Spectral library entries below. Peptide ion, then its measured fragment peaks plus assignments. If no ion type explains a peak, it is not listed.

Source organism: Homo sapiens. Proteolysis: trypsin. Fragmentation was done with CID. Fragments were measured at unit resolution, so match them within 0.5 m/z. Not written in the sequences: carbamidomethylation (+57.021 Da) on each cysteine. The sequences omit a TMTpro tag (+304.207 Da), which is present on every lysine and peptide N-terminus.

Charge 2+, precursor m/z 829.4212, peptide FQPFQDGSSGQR
424.40 15 a1
447.24 2 y4
452.35 32 b1
453.40 2 b1 isotope
552.45 6 a2
573.39 4 y6-H2O
580.48 62 b2
581.46 4 b2 isotope
591.40 100 y6
592.36 13 y6 isotope
706.42 7 y7
796.56 4 a4
820.79 17 precursor-H2O++
952.63 10 b5
981.54 4 y9
1050.65 3 b6-NH3
1061.60 5 y10-NH3
1067.71 84 b6
1068.65 11 b6 isotope
1078.64 74 y10
1079.66 16 y10 isotope
1124.79 3 b7
1188.74 5 y11-H2O
1189.70 18 y11-NH3
1190.68 4 y11-NH3 isotope
1206.72 18 y11
1207.72 5 y11 isotope
1211.83 3 b8
1298.87 3 b9
1483.90 7 b11
1485.00 3 b11 isotope
Confidence in the match: high, 99%

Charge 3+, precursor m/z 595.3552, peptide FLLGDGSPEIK
451.49 100 y1
488.88 34 b7-H2O++
564.59 54 y2
610.41 4 y9++
976.76 13 b7-H2O
977.77 8 b7-H2O isotope
1220.87 2 b9
1221.92 2 b9 isotope
Confidence in the match: high, 98%

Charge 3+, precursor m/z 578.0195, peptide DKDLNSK
420.35 18 b1
451.57 12 y1
484.40 100 b3++
538.44 10 y2
540.95 13 b4++
572.35 20 precursor-H2O+++
597.97 17 b5++
641.55 6 b6++
652.56 10 y3
657.12 31 y6++
765.65 37 y4
766.57 6 y4 isotope
Confidence in the match: high, 99%